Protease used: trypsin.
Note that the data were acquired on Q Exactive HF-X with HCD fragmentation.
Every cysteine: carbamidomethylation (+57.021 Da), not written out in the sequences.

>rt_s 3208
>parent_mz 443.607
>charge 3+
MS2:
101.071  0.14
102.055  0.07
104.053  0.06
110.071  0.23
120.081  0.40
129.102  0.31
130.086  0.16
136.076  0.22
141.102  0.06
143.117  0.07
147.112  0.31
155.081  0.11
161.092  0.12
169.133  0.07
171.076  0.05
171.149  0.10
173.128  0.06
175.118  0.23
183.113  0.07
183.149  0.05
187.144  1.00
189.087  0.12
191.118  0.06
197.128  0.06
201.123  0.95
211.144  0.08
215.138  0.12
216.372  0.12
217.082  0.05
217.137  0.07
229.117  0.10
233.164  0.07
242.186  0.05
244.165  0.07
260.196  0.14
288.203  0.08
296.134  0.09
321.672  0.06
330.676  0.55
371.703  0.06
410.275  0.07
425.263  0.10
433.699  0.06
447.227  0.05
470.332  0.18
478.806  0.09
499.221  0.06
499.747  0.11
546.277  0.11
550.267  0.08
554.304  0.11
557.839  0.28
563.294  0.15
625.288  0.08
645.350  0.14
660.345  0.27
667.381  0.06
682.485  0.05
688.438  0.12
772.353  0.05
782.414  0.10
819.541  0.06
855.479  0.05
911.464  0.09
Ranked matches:
1. TIASHHLVPLLK (very strong)
Formula: C62H105N17O15
Calculated mass: 1327.7976 Da
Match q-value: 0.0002
Observed mass: 1327.799 Da
Stretches of unproven order: T1-I2, A3-S4, L7-V8
Peaks accounted for:
ion	m/z
y1	147.112
y2	260.196
y3²⁺	187.144
y4	470.332
y6	682.485
y7	819.541
y7²⁺	410.275
y8²⁺	478.806
y10²⁺	557.839
b2	215.138
y1-H2O	129.102
y1-NH3	130.086
y2-H2O	242.186
b2-H2O	197.128
b7-H2O²⁺	371.703
ASH internal	296.134
imm. H	110.071